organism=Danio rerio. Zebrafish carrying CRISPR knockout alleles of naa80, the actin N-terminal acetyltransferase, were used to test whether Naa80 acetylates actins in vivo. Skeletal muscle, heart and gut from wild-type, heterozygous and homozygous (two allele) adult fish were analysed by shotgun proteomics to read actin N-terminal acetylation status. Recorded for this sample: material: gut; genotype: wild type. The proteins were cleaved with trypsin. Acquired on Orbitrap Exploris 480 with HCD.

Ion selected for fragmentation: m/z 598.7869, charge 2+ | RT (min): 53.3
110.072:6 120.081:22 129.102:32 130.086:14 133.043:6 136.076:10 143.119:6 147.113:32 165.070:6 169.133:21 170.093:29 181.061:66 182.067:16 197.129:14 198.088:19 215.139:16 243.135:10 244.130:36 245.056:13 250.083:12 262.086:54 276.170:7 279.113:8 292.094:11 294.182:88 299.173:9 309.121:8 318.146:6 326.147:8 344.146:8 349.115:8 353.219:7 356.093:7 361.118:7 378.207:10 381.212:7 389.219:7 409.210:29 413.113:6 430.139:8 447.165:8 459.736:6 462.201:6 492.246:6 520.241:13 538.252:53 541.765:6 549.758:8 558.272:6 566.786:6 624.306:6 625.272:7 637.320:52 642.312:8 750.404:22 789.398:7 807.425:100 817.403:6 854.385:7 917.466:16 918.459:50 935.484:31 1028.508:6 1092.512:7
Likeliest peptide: NM[Oxidation]QGLVEDFK
Est. probability: 0.99
Molecular formula: C51H81N13O18S | Monoisotopic mass: 1195.5543 Da | Observed mass: 1195.559 Da
Explained peaks:
110.072 6 ?
120.081 22 imm(F)
129.102 32 y1-H2O
130.086 14 y1-NH3
133.043 6 ?
136.076 10 ?
143.119 6 ?
147.113 32 y1
165.070 6 ?
169.133 21 ?
170.093 29 ?
181.061 66 ?
182.067 16 ?
197.129 14 ?
198.088 19 b2-CH4SO
215.139 16 ?
243.135 10 ?
244.130 36 ?
245.056 13 ?
250.083 12 ?
262.086 54 b2
276.170 7 y2-H2O
279.113 8 ?
292.094 11 ?
294.182 88 y2
299.173 9 internal QGL
309.121 8 ?
318.146 6 ?
326.147 8 b3-CH4SO
344.146 8 internal VED
349.115 8 ?
353.219 7 ?
356.093 7 ?
361.118 7 ?
378.207 10 ?
381.212 7 ?
389.219 7 ?
409.210 29 y3
413.113 6 ?
430.139 8 b4-NH3
447.165 8 b4
459.736 6 y8-NH3(2+)
462.201 6 ?
492.246 6 ?
520.241 13 y4-H2O
538.252 53 y4
541.765 6 y9(2+)
549.758 8 ?
558.272 6 ?
566.786 6 precursor-CH4SO(2+)
624.306 6 ?
625.272 7 ?
637.320 52 y5
642.312 8 ?
750.404 22 y6
789.398 7 ?
807.425 100 y7
817.403 6 ?
854.385 7 ?
917.466 16 y8-H2O
918.459 50 y8-NH3
935.484 31 y8
1028.508 6 ?
1092.512 7 ?